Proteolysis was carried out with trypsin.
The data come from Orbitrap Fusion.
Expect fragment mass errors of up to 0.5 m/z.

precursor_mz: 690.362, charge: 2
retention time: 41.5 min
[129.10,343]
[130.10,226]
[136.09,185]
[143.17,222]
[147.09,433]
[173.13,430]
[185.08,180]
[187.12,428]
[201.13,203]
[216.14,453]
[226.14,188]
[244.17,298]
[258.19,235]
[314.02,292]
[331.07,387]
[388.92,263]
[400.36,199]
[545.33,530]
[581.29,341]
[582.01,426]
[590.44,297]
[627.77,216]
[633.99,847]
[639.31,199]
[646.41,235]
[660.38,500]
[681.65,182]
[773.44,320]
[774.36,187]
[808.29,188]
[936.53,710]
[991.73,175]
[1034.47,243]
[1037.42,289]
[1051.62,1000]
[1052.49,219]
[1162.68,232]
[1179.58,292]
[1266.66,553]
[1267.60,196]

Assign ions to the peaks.
147.09 = y1 | 545.33 = y4 | 660.38 = y5 | 331.07 = y5^2 | 773.44 = y6 | 936.53 = y7 | 1051.62 = y8 | 1179.58 = y9 | 590.44 = y9^2 | 1266.66 = y10 | 633.99 = y10^2 | 201.13 = b2 | 129.10 = y1-H2O | 258.19 = y2-H2O | 1034.47 = y8-NH3 | 173.13 = a2 | 681.65 = p-H2O^2 | 136.09 = Y immonium | 774.36 = y6 isotope | 1052.49 = y8 isotope | 1267.60 = y10 isotope

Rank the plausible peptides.
ISQDYIDRLEK
Reliability: 0.99

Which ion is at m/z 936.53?
The ion y7 accounts for m/z 936.53: the last 7 residues (YIDRLEK), charge 1+.

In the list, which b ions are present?
b2.

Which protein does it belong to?
Corrinoid adenosyltransferase (MSMEI_4806, I7GD68), residues 92 to 102.